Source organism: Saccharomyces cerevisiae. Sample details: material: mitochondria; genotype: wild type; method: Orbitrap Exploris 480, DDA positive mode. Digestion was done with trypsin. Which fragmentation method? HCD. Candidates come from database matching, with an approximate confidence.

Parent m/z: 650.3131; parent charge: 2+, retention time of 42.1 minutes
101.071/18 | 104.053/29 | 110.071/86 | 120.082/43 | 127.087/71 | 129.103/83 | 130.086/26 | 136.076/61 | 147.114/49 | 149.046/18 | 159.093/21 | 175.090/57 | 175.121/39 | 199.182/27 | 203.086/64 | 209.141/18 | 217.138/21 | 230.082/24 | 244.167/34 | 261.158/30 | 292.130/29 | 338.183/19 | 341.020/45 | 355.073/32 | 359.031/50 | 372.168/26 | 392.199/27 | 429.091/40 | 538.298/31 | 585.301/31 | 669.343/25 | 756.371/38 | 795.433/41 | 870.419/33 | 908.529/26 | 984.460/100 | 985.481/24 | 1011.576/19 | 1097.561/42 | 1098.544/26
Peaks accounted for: y1 at 175.121; y2 at 338.183; y4 at 538.298; y5 at 669.343; y6 at 756.371; y7 at 870.419; y8 at 984.460; y9 at 1097.561; b2 at 203.086; a2 at 175.090; imm. M at 104.053; imm. Y at 136.076
Potential peptides:
1) AMLNNSMSLYR: firm, 99%
Theoretical neutral mass: 1298.6111 Da | Precursor mass error: +0.4 ppm | Bond coverage: 8 of 10 | Species: Saccharomyces cerevisiae | Precursor neutral mass: 1298.612 Da